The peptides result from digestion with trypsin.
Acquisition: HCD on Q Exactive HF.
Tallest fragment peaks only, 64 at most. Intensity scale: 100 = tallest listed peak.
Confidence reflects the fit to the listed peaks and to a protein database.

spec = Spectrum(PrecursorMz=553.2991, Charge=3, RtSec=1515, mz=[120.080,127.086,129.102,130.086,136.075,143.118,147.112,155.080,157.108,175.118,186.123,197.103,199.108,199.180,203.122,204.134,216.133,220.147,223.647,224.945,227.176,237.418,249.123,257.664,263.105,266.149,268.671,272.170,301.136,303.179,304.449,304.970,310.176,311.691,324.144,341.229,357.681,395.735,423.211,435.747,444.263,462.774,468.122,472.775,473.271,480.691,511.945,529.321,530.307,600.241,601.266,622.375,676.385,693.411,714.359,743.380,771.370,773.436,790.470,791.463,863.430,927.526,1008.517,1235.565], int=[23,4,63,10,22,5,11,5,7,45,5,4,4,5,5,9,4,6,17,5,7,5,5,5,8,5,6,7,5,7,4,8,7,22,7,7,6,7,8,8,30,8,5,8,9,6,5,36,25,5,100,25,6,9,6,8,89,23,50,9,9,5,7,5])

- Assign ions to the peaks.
  y1 +R at 175.12, y2 +P at 272.17, y5 +PPR at 622.38, y5 2+ at 311.69, y6 +A at 693.41, y7 +P at 790.47, y7 2+ at 395.74, y8 2+ +P at 444.26, y9 2+ +G at 472.78, y10 2+ +L at 529.32, b7 at 601.27, b7 2+ at 301.14, b8 2+ +L at 357.68, b9 +G at 771.37, y1-H2O at 157.11, y5-NH3 2+ at 303.18, y6-NH3 at 676.39, y7-NH3 at 773.44, y8-NH3 2+ at 435.75, b2-NH3 at 197.10, a9 at 743.38, internal GP-CO at 127.09, internal GP at 155.08, internal PPA at 266.15

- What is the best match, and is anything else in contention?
    RGGGGTDLGPPAPPRPR | 99%